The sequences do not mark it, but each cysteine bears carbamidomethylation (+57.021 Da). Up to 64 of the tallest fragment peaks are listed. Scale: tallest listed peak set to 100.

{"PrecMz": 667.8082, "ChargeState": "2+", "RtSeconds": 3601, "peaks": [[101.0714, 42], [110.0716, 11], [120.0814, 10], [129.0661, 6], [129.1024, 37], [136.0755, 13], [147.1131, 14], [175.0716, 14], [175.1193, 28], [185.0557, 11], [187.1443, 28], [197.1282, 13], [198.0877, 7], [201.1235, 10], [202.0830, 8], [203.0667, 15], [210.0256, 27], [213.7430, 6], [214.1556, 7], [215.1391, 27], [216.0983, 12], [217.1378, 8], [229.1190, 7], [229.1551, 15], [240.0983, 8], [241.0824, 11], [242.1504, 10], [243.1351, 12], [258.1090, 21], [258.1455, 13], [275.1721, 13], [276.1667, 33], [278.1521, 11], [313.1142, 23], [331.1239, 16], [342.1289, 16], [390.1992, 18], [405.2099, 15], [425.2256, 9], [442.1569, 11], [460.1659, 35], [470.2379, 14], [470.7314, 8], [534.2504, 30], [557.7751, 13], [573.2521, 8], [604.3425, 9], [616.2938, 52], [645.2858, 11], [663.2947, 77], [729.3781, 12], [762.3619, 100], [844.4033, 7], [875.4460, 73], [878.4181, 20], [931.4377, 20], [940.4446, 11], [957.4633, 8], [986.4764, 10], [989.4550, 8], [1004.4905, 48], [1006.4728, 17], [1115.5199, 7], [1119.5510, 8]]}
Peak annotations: 762.3619 -> y6+, 663.2947 -> y5+, 875.4460 -> y7+, 1004.4905 -> y8+, 101.0714 -> immonium Q, 460.1659 -> b4+, 276.1667 -> y2+, 534.2504 -> y4+, 175.1193 -> y1+, 215.1391 -> int. EL-CO, 313.1142 -> b3-H2O+, 258.1090 -> int. QE, 331.1239 -> b3+, 203.0667 -> b2+, 405.2099 -> y3+, 175.0716 -> a2+, 557.7751 -> y9-H2O++, 243.1351 -> int. EL, 216.0983 -> int. SQ, 442.1569 -> b4-H2O+, 185.0557 -> b2-H2O+, 645.2858 -> y5-H2O+, 986.4764 -> y8-H2O+, 201.1235 -> int. VE-CO, 240.0983 -> int. QE-H2O, 573.2521 -> b5+, 1115.5199 -> y9-NH3+, 198.0877 -> int. SQ-H2O, 229.1190 -> int. VE
Best candidate: DSQELVEEETR
How sure: very high
PTMs: none; Chemical formula: C53H87N15O25; Share of listed intensity explained: 59%; Bond coverage: 9 of 10; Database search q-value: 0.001; Protein: Myosin motor domain-containing protein (DPMN_026642, A0A9D4RDQ0); Observed mass: 1333.602 Da; Termini: one end was not made by the enzyme; Stretches of unproven order: D1-S2

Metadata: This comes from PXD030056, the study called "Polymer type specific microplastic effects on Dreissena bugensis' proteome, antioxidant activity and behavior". Material from Dreissena rostriformis bugensis was analysed. Sample details: material: digestive gland. Protein cleavage by trypsin. Instrument: Q Exactive HF-X.